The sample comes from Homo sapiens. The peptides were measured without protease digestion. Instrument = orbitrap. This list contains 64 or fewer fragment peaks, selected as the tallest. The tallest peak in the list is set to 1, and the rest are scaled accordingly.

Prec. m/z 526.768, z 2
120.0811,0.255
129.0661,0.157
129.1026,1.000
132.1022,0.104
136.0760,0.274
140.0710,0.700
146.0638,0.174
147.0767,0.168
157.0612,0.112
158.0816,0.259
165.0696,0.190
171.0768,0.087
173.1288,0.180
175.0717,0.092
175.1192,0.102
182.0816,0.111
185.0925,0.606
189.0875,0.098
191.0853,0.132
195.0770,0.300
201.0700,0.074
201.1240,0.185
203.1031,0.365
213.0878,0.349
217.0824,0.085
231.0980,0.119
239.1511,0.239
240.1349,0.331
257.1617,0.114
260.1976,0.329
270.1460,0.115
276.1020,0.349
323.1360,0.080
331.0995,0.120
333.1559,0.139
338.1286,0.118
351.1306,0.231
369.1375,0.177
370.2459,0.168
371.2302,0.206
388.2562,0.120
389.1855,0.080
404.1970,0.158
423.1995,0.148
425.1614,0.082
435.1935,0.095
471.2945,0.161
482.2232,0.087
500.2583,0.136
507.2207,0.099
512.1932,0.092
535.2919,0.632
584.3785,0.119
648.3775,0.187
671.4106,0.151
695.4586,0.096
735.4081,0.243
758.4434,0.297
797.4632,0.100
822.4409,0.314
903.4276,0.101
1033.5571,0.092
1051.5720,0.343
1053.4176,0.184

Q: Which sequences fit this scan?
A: ETSSIM[Oxidation]QKL
Posterior probability: 99%

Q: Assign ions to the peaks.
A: 132.10 y_1; 260.20 y_2; 388.26 y_3; 535.29 y_4; 648.38 y_5; 735.41 y_6; 822.44 y_7; 231.10 b_2; 370.25 y_3-H2O; 371.23 y_3-NH3; 471.29 y_4-CH4SO; 584.38 y_5-CH4SO; 671.41 y_6-CH4SO; 758.44 y_7-CH4SO; 213.09 b_2-H2O; 903.43 b_8-H2O; 203.10 a_2; 389.19 internal IM[Oxidation]Q; 404.20 internal M[Oxidation]QK; 435.19 internal SSIM[Oxidation]

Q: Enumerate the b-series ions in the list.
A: b2.

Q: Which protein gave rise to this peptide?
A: Centrosome-associated protein 350 (CEP350, Q5VT06), residues 1838 to 1846.